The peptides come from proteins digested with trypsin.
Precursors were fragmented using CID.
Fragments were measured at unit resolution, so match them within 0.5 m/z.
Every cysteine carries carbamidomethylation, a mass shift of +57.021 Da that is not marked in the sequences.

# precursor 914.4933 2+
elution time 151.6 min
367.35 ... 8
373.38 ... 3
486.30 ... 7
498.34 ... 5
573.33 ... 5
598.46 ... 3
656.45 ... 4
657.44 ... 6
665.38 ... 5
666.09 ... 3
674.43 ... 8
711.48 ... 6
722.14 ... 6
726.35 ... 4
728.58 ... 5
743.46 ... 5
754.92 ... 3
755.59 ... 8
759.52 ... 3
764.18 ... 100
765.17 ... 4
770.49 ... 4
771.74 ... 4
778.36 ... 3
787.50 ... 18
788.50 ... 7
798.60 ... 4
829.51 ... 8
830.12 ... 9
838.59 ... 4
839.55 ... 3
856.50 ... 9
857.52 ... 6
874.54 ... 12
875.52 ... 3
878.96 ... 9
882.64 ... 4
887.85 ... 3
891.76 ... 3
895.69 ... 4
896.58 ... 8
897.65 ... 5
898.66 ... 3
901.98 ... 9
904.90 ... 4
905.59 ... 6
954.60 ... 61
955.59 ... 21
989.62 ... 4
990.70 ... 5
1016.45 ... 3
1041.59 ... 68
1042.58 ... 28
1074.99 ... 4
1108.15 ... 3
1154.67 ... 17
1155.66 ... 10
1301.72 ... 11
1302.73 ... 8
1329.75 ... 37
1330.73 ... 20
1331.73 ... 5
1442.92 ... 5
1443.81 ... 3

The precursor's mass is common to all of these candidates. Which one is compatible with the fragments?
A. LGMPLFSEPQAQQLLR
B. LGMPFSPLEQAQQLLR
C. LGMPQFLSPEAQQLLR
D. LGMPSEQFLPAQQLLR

C, namely LGMPQFLSPEAQQLLR. b and y ions matched in the spectrum: 7 for A, 7 for B, 12 for C and 7 for D.

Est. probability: 0.99
Identified fragments:
656.45 b6-H2O
674.43 b6
711.48 y6-NH3
728.58 y6
759.52 a7
764.18 y13++
770.49 b7-NH3
787.50 b7
788.50 b7 isotope
829.51 y14++
856.50 b8-H2O
874.54 b8
875.52 b8 isotope
905.59 p-H2O++
954.60 y8
955.59 y8 isotope
1041.59 y9
1042.58 y9 isotope
1154.67 y10
1155.66 y10 isotope
1301.72 y11
1302.73 y11 isotope